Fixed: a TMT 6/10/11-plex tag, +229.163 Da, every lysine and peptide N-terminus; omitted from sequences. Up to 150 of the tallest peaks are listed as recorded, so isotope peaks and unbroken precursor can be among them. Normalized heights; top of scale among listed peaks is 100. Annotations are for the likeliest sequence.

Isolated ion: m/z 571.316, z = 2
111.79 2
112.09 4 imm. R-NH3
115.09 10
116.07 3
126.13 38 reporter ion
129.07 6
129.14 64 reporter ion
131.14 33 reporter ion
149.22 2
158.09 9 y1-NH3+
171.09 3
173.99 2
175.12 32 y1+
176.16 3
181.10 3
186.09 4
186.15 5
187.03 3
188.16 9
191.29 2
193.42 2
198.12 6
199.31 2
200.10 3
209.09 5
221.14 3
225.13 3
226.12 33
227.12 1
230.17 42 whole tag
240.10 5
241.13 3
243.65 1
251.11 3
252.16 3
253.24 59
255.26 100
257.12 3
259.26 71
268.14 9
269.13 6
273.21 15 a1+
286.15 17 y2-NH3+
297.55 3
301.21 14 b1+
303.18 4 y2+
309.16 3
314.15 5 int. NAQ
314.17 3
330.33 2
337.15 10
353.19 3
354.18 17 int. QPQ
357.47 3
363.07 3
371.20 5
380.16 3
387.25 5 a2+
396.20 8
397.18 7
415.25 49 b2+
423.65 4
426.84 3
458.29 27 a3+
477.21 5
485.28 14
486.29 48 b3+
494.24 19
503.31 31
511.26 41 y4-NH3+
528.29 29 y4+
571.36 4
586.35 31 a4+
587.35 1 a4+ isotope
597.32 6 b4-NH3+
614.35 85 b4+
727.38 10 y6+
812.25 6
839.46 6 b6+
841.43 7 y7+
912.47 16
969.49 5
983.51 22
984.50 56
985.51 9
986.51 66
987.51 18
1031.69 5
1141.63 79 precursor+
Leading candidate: ANAQPQQR
Est. probability: 0.99
Next best: none
Monoisotopic mass: 1140.6203 Da | Intensity explained: 50% | Bond coverage: 6 of 7 | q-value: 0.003 | Order not shown by the fragments: P5-Q6

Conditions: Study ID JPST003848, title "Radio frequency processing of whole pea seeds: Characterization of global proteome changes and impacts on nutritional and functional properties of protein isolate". Sample: Lathyrus oleraceus subsp. oleraceus. Sample details: material: seed protein isolate. For digestion, trypsin was used. The instrument in this experiment was Q Exactive.